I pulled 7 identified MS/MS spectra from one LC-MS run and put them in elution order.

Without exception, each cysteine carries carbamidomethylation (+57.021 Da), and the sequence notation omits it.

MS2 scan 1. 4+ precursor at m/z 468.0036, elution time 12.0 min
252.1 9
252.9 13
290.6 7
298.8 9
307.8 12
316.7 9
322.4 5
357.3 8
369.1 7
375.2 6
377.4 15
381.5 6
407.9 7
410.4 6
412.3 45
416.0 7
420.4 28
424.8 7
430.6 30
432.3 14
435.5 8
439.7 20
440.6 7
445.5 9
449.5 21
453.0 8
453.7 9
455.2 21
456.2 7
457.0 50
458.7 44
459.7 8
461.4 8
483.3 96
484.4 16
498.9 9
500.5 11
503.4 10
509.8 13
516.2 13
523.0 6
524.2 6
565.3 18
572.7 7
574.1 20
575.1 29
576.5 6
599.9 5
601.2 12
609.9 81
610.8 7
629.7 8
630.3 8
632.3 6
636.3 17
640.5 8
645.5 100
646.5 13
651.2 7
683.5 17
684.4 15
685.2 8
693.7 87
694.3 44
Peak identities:
432.3 y3 +REK
503.4 y4 +A
632.3 y5 +E
509.8 y8(2+) +EKE
609.9 y10(2+) +AE
645.5 y11(2+) +A
693.7 y12(2+) +P
412.3 b4
483.3 b5 +A
484.4 b5 iso1
Peptide matches:
1) RALAAPAAEEKEEAREK - 99%
Organism: Homo sapiens

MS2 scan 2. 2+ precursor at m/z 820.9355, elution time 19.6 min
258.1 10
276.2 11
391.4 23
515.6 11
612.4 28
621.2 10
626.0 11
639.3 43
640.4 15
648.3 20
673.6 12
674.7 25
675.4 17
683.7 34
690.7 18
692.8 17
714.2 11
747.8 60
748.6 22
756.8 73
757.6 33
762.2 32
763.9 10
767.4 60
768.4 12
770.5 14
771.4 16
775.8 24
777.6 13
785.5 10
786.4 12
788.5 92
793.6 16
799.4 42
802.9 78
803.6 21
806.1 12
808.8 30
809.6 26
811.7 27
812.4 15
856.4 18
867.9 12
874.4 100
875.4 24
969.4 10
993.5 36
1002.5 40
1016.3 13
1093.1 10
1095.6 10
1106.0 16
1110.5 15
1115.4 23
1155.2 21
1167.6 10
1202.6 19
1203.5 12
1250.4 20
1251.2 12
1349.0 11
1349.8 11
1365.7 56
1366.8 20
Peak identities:
276.2 y2 +EK
648.3 y5 +EKD
874.4 y7 +PE
1002.5 y8 +K
1115.4 y9 +L
1202.6 y10 +S
675.4 y11(2+) +F
756.8 y12(2+) +Y
639.3 b5
767.4 b6 +K
993.5 b8 +PE
1365.7 b11 +EKD
258.1 y2-18
747.8 b12(2+) or y12-18(2+)
640.4 b5 iso1
768.4 b6 iso1
875.4 y7 iso1
1203.5 y10 iso1
1366.8 b11 iso1
Peptide matches:
1) KYFSLKPEEKDEK - 99%
Organism: Homo sapiens

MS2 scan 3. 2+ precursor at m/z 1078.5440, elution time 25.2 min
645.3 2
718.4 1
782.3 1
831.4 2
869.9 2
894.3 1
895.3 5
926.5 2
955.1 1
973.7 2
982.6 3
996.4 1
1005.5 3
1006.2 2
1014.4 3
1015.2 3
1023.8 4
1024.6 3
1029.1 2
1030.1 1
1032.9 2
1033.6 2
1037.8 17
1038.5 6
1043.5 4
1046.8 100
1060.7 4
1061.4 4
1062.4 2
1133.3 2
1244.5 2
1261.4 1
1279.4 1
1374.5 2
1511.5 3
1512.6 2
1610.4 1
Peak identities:
1511.5 y14
895.3 b7
1244.5 y12-17
1006.2 b8-17
1512.6 y14 iso1
Peptide matches:
1) M[Oxidation]REIVHIQAGQCGNQIGTK - 90%
Organism: Homo sapiens

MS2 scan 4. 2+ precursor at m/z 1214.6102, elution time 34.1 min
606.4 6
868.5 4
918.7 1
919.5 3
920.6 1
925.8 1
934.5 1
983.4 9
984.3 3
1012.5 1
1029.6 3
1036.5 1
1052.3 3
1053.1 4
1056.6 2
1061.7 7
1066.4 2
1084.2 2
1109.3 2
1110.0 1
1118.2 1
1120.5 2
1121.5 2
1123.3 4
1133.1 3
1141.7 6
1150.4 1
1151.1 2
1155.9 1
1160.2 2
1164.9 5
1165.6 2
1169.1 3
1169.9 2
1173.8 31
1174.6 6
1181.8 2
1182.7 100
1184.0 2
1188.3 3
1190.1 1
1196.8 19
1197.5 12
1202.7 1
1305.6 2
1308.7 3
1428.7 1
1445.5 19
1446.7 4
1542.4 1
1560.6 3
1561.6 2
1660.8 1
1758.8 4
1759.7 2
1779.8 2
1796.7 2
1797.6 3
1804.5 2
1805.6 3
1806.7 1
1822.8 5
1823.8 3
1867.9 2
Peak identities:
606.4 y5
1123.3 y10
1308.7 y12 +GK
1445.5 y13 +H
1560.6 y14 +D
1867.9 y17 +AHV
1084.2 y20(2+) +SVI
868.5 b8
983.4 b9 +D
1120.5 b10 +H
1822.8 b17
984.3 b9 iso1
1121.5 b10 iso1
1446.7 y13 iso1
1561.6 y14 iso1
1823.8 b17 iso1
Peptide matches:
1) NM[Oxidation]SVIAHVDHGKSTLTDSLVCK - 99%
Organism: Homo sapiens

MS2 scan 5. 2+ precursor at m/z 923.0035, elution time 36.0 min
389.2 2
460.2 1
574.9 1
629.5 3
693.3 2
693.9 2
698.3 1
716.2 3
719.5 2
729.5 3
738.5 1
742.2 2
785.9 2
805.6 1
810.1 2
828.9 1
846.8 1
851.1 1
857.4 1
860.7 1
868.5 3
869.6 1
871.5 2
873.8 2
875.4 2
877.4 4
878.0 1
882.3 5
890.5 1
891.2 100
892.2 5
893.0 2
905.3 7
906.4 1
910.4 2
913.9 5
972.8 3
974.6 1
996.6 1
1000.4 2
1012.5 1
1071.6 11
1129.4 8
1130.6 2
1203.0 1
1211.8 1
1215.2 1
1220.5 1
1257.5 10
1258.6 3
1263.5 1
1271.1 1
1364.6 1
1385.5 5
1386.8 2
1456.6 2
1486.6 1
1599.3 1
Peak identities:
742.2 y7
1000.4 y9 +EE
1129.4 y10 +E
1257.5 y11 +K
1385.5 y12 +K
1456.6 y13 +A
716.2 b6
913.9 prec-18(2+)
1258.6 y11 iso1
Peptide matches:
1) M[Oxidation]QLAKKEEELQAALAR - 99%

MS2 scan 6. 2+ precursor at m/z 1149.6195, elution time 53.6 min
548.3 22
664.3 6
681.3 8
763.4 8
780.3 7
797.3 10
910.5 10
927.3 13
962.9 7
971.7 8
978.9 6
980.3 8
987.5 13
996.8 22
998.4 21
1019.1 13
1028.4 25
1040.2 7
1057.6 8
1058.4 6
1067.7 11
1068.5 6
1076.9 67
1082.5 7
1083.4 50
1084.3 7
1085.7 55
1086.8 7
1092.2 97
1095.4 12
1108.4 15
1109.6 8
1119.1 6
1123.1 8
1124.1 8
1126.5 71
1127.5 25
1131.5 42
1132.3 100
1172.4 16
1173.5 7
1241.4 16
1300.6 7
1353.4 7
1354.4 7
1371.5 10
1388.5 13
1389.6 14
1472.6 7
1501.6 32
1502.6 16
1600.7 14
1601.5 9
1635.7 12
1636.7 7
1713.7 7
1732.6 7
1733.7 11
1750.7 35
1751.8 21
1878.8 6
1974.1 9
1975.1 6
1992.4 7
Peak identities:
548.3 y4
927.3 y7 +TYD
998.4 y8 +A
1126.5 y9 +K
1241.4 y10 +D
1388.5 y11 +F
1501.6 y12 +L
1600.7 y13 +V
1713.7 y14 +L
1028.4 y17(2+) +LNN
1092.2 y18(2+) +K
797.3 b7
910.5 b8 +L
1057.6 b9 +F
1172.4 b10 +D
1300.6 b11 +K
1472.6 b13 +AT
1635.7 b14 +Y
1750.7 b15 +D
1878.8 b16 +K
1076.9 b18(2+) +LC
980.3 y8-18
1108.4 y9-18
1019.1 y17-18(2+)
681.3 b6-17
780.3 b7-17
1732.6 b15-18
1733.7 b15-17
1371.5 y11-17 or b12
1058.4 b9 iso1
1127.5 y9 iso1
1173.5 b10 iso1
1389.6 y11 iso1
1502.6 y12 iso1
1601.5 y13 iso1
1636.7 b14 iso1
1751.8 b15 iso1
Peptide matches:
1) DKLNNLVLFDKATYDKLCK - 99%
Organism: Homo sapiens

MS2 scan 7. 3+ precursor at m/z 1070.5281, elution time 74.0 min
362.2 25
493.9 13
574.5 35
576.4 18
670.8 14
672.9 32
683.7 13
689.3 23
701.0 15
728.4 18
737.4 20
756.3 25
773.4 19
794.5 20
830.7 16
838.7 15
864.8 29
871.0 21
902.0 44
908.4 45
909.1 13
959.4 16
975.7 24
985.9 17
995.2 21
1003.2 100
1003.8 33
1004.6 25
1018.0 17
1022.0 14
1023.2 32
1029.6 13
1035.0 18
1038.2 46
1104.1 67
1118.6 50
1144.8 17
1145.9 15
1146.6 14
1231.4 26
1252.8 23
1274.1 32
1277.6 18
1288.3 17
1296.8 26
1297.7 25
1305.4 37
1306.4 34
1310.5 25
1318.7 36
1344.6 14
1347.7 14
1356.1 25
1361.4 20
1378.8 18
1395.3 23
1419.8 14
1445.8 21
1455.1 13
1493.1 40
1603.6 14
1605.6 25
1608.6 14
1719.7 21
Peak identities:
574.5 y5
689.3 y6 +D
1003.2 y8 +WQ
1118.6 y9 +D
1231.4 y10 +L
1344.6 y11 +L
672.9 y11(2+)
1445.8 y12 +T
1605.6 y13 +C
908.4 y15(2+) +PL
959.4 y16(2+) +T
1023.2 y17(2+) +E
1144.8 y19(2+) +KD
838.7 y21(3+) +HS
1305.4 y22(2+) +P
871.0 y22(3+)
995.2 y25(3+) +EDE
1104.1 b19(2+)
1318.7 b22(2+) +WQD
1296.8 y22-18(2+)
1146.6 b10-18
737.4 b13-18(2+)
Peptide matches:
1) ILEDEPHSKDETPLCTLLDWQDSLAKR - 90%
Organism: Homo sapiens

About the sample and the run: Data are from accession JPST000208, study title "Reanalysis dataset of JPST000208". The sample under study is from Homo sapiens. Conditions of this sample: material: cultured cells; health: colorectal cancer; mixed cell lines: SW480 (non-metastatic) and SW620 (metastatic). Digestion of the proteins employed trypsin. Instrument: LTQ Orbitrap Velos. MS2 resolution: low (0.5 m/z tolerance).